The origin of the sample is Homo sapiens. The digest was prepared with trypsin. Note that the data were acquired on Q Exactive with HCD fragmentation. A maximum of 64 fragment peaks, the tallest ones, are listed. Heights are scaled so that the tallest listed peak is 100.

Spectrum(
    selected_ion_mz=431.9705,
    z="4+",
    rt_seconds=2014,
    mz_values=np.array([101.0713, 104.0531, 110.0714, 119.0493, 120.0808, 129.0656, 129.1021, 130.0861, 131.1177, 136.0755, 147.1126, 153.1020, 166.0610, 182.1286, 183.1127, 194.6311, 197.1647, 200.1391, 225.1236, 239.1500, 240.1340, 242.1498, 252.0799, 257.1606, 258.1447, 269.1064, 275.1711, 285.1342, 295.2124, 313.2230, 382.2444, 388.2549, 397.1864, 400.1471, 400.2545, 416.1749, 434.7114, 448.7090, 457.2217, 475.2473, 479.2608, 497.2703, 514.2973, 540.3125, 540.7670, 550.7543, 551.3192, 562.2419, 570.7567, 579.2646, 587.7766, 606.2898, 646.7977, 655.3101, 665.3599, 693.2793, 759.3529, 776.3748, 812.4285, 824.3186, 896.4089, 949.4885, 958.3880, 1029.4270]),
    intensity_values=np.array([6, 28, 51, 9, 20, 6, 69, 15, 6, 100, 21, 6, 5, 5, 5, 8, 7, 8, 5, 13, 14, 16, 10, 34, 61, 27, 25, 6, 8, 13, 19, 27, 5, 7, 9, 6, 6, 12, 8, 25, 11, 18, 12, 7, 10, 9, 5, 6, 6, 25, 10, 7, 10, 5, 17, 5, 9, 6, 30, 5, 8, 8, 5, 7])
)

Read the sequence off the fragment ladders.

With m/z 431.9705 and charge 4+, the precursor has a neutral mass of 1723.853 Da.

y series read C-terminus first; origin at water plus a proton (19.018):
y1 147.1126: +128.0948 = K
y2 275.1711: +128.0585 = Q
y3 388.2549: +113.0838 = L/I
y4 551.3192: +163.0643 = Y
y(n) 665.3599: +114.0407 = tentatively N, or G + G
y(n) 812.4285: +147.0686 = F
y(n) 949.4885: +137.0600 = H
From the last y ion to the intact peptide (MH+): 775.37 = a stretch that the mass alone does not identify

b ladder, starting at 1.007 for a proton, read from the N-terminus:
b2 200.1391: +199.1318 = a gap that may be A + K (this step gives no order)
b3 313.2230: +113.0839 = L/I
b4 400.2545: +87.0315 = S
b5 514.2973: +114.0428 = N
b7 776.3748: +262.0775 = a gap that may be D + F, or D + M(+15.99), or M + M (this step gives no order)

Putting the steps together: [gap 199.1318]LSN[gap 262.0775]HF[gap 114.0407]YLQK. This is not a full sequence. Read L as L or I.

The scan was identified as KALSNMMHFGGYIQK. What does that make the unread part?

- KA: calculated 199.132, observed 199.1318
- MM: calculated 262.081, observed 262.0775
- GG: calculated 114.043, observed 114.0407
The peptide's calculated mass is 1723.854 Da.

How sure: 0.99
Peak assignments:
immonium Q 101.07
immonium M 104.05
immonium H 110.07
immonium F 120.08
y1-H2O+ 129.10
y1-NH3+ 130.09
immonium Y 136.08
y1+ 147.11
b2-H2O+ 182.13
b2-NH3+ 183.11
y3++ 194.63
b2+ 200.14
internal-IQ 242.15
y2-H2O+ 257.16
y2-NH3+ 258.14
internal-MH 269.11
y2+ 275.17
internal-HF 285.13
b3-H2O+ 295.21
b3+ 313.22
b4-H2O+ 382.24
y3+ 388.25
internal-MMH 400.15
b4+ 400.25
internal-MHF 416.17
b8-NH3++ 448.71
b8++ 457.22
y8++ 475.25
b5-NH3+ 497.27
b5+ 514.30
y9++ 540.77
b10-NH3++ 550.75
y4+ 551.32
b11-NH3++ 579.26
b11++ 587.78
y10++ 606.29
y6+ 665.36
b7-NH3+ 759.35
b7+ 776.37
y7+ 812.43
b8-NH3+ 896.41
y8+ 949.49